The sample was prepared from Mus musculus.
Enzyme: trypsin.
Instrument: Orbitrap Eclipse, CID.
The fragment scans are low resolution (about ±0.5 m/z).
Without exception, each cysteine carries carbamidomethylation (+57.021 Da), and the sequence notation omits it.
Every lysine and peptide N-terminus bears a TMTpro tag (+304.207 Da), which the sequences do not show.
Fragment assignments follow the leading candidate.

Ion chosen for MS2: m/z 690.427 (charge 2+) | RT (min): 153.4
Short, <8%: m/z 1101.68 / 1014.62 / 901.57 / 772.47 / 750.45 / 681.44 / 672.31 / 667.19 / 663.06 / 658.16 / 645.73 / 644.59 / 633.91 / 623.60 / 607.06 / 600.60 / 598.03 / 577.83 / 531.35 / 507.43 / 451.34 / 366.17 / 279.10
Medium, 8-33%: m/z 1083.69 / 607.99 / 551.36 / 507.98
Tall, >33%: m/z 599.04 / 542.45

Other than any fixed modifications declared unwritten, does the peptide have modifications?
No.

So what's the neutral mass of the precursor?
Evaluating 2 × (m/z − 1.00728) gives 1378.839 Da.

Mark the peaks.
- y2, 279.10
- y3, 366.17
- b2, 531.35
- b4, 772.47
- b5, 901.57
- b6, 1014.62
- b7, 1101.68
- b7-H2O, 1083.69
- precursor-H2O 2+, 681.44

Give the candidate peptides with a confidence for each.
LLLQELSLF
Reliability: 0.99
Other possibilities: none close

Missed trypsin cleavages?
No, none.

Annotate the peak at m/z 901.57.
The m/z 901.57 peak is b5, meaning the first 5 residues (LLLQE), charge 1+.